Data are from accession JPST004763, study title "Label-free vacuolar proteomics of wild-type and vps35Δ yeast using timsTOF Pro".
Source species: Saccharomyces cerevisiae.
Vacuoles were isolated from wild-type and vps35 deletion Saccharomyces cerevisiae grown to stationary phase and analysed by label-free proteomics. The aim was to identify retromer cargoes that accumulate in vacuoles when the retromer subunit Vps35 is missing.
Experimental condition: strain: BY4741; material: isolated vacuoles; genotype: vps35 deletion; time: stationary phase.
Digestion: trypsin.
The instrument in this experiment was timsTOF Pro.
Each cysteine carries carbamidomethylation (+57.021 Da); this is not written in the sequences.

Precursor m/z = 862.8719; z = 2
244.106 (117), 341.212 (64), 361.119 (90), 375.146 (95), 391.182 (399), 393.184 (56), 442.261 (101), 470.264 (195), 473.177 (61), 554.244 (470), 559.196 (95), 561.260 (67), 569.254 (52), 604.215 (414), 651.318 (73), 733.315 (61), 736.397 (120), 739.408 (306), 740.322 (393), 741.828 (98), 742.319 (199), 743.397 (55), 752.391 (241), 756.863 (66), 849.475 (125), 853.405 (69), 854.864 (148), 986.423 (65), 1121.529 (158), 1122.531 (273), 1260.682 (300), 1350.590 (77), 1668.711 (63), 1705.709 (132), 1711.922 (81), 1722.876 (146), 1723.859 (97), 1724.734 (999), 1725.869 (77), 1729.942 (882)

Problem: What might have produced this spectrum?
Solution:
- GWMNDPNGLWYDEK [confident, 99%]

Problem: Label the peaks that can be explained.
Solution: b2 = 244.11; b3 = 375.15; y3 = 391.18; y4 = 554.24; y9++ = 561.26; b5 = 604.22; y5 = 740.32; y6 = 853.41; y9 = 1121.53; y11 = 1350.59; precursor = 1724.73